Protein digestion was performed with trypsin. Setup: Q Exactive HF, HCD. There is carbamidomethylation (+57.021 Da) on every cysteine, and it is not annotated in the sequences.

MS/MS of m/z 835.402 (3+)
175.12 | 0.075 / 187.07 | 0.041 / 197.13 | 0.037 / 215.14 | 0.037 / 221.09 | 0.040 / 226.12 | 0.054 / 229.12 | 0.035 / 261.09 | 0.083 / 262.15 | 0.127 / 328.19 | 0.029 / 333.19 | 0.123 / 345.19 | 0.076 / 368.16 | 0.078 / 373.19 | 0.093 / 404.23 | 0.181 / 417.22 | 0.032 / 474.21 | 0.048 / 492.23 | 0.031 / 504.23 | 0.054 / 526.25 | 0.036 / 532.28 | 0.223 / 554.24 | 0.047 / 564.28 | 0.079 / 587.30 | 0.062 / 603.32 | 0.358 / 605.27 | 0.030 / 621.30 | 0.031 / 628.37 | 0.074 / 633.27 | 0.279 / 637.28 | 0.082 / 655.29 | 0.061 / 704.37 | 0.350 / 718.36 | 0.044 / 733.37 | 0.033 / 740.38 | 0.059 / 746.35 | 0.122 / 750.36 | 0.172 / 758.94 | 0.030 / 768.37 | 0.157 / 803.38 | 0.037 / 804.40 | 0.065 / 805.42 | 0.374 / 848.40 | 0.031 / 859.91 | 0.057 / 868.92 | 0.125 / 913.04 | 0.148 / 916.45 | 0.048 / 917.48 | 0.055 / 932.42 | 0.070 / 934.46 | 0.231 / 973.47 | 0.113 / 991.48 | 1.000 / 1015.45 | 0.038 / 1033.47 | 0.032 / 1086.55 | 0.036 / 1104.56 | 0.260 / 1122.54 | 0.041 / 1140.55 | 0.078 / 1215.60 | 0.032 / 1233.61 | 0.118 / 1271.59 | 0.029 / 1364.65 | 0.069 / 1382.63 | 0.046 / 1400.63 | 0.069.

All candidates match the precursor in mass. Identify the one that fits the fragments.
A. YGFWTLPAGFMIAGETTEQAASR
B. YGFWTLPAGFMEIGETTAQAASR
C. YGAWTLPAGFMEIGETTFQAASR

B (YGFWTLPAGFMEIGETTAQAASR). A count of matched b and y ions gives 15 for A, 22 for B and 6 for C.

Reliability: 99%
Ions assigned:
991.48 → y10+
805.42 → y8+
603.32 → y6+
704.37 → y7+
633.27 → internal PAGFME
1104.56 → y11+
934.46 → y9+
532.28 → y5+
404.23 → y4+
750.36 → b6-H2O+
768.37 → b6+
262.15 → y2+
868.92 → y17++
333.19 → y3+
1233.61 → y12+
973.47 → y10-H2O+
373.19 → internal PAGF
261.09 → internal ME
637.28 → b5-H2O+
368.16 → b3+
1140.55 → b10+
175.12 → y1+
1400.63 → b12+
1364.65 → y13+
655.29 → b5+
740.38 → a6+
859.91 → y17-H2O++
226.12 → internal PAG
504.23 → internal PAGFM
916.45 → y9-H2O+
554.24 → b4+
1382.63 → b12-H2O+
1122.54 → b10-H2O+
187.07 → internal GE
221.09 → b2+
215.14 → internal TL
197.13 → internal TL-H2O
526.25 → a4+
1086.55 → y11-H2O+
1215.60 → y12-H2O+
492.23 → internal GFWT
1271.59 → b11+